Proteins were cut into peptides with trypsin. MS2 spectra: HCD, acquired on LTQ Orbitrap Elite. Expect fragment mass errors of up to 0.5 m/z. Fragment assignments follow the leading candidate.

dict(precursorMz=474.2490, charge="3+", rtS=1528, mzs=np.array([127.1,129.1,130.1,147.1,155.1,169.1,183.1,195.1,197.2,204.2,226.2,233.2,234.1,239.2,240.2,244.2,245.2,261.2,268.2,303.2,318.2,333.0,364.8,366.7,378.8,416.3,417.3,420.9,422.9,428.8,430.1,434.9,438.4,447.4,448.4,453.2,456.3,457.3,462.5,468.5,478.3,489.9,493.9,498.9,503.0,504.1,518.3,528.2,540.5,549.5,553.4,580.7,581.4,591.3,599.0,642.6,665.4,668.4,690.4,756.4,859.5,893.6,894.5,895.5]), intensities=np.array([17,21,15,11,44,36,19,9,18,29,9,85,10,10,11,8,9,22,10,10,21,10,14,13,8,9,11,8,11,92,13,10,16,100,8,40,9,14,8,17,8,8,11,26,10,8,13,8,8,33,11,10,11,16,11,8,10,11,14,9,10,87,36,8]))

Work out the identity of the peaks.
m/z 147.1: y1 +K
m/z 204.2: y2 +G
m/z 318.2: y3 +N
m/z 417.3: y4 +V
m/z 518.3: y5 +T
m/z 665.4: y6 +F
m/z 859.5: y8 +GH
m/z 430.1: y8++
m/z 498.9: y9++ +H
m/z 549.5: y10++ +T
m/z 599.0: y11++ +V
m/z 756.4: b7
m/z 378.8: b7++
m/z 503.0: b9++ +FT
m/z 129.1: y1-H2O
m/z 493.9: b9-H2O++
m/z 197.2: a2
m/z 333.0: y9+++ or y6++
m/z 468.5: prec-H2O+++

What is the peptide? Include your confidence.
[Gln->pyro-Glu]-QLVTHGHFTVNGK (near certain)

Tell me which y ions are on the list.
y1, y2, y3, y4, y5, y6, y8, y9, y10 and y11.

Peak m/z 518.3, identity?
Ion: y5. m/z: 518.3. Corresponds to the last 5 residues (TVNGK), charge 1+.

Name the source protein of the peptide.
Small ribosomal subunit protein uS4 (rpsD, B8I807, Ruminiclostridium cellulolyticum), residues 118 to 130.

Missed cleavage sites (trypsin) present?
Count: 0.